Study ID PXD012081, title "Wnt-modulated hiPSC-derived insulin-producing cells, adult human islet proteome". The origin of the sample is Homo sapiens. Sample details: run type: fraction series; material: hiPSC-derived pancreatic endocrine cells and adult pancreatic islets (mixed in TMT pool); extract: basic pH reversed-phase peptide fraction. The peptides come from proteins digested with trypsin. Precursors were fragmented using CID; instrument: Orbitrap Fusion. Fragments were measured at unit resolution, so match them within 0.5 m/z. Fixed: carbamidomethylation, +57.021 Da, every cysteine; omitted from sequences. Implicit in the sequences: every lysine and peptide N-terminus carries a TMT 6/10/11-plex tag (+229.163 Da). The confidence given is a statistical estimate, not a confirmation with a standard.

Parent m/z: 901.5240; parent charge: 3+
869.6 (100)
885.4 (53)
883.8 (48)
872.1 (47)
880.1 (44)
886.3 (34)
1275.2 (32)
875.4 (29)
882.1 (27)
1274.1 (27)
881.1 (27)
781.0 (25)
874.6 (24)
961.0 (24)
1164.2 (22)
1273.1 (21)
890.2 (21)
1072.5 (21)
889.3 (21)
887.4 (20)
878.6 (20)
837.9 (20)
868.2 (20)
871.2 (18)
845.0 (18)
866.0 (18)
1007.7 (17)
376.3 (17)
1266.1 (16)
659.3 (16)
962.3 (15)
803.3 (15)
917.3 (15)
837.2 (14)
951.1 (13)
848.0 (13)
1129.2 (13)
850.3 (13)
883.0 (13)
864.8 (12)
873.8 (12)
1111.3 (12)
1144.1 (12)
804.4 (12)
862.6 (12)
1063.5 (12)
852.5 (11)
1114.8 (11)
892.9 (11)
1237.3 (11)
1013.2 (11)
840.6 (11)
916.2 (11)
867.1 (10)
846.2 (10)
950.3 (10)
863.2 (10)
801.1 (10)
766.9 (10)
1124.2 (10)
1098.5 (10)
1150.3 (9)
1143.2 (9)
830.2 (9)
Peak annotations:
376.3 → y1+ +K
803.3 → y5+
1114.8 → y15++
1150.3 → y16++ +A
781.0 → b10++
1007.7 → b14++
1164.2 → b17++ +ELA
885.4 → b12-H2O++ or b12-NH3++
1072.5 → b8-NH3+ or b15++
Leading candidate: SSAELEDQNKLLLNELAK, 98%
Molecular formula: C110[13C]12H207N26[15N]3O38
Theoretical neutral mass: 2701.5470 Da
Precursor mass error: +1.2 ppm
Bonds covered: 6 of 17
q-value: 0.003
From protein: Microtubule cross-linking factor 2 (MTCL2, O94964)
Residues the ladder does not order: S1-S2, E4-K10, E15-A17